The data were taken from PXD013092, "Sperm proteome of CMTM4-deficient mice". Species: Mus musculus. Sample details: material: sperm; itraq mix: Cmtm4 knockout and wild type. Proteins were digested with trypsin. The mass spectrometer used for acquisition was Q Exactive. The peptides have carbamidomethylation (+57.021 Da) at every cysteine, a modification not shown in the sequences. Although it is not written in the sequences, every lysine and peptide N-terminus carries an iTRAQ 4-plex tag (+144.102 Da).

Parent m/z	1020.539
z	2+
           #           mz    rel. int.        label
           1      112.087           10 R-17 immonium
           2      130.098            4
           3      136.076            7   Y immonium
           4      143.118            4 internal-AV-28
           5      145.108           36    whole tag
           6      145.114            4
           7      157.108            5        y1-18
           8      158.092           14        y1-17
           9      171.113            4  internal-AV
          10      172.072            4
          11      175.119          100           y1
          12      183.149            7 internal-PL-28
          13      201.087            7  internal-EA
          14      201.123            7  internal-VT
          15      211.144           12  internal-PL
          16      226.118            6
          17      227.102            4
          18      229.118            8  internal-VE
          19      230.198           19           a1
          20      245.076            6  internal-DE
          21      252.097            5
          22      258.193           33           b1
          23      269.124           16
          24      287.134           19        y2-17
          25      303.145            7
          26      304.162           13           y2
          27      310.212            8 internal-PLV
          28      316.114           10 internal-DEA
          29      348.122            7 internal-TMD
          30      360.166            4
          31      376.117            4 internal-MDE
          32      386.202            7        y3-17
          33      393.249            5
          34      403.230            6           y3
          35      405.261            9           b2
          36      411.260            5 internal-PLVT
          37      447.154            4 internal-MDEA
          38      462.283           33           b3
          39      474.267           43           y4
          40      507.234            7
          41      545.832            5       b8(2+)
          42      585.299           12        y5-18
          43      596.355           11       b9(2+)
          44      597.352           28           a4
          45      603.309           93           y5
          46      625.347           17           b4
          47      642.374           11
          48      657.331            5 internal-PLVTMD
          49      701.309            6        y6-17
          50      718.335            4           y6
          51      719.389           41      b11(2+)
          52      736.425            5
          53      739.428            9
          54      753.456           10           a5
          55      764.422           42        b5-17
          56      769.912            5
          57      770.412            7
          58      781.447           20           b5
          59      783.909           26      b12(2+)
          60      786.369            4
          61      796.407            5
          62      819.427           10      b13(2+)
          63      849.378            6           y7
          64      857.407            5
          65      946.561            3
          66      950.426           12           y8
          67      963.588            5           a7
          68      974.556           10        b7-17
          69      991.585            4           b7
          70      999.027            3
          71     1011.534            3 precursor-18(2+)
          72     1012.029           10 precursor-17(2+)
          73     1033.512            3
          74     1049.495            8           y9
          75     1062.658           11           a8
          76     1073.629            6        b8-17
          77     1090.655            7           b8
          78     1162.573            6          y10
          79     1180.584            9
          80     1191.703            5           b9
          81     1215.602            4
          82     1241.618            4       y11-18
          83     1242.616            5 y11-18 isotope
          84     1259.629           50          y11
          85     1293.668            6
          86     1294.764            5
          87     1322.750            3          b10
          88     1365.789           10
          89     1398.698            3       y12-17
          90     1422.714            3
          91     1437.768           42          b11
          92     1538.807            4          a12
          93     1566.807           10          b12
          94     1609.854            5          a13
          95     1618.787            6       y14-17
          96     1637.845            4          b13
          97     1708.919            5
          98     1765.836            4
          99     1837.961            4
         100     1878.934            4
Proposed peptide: LFGYRPLVTMDEAVER
Assignment confidence: 99%
Mods: only the fixed ones | Cleavages seen: 15 of 15 | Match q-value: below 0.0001 | From protein: Sterol-4-alpha-carboxylate 3-dehydrogenase, decarboxylating (Nsdhl, Q9R1J0) | Position in protein: 335-350 | Protein's organism: Mus musculus | Precursor neutral mass: 2039.063 Da | Stretches of unproven order: none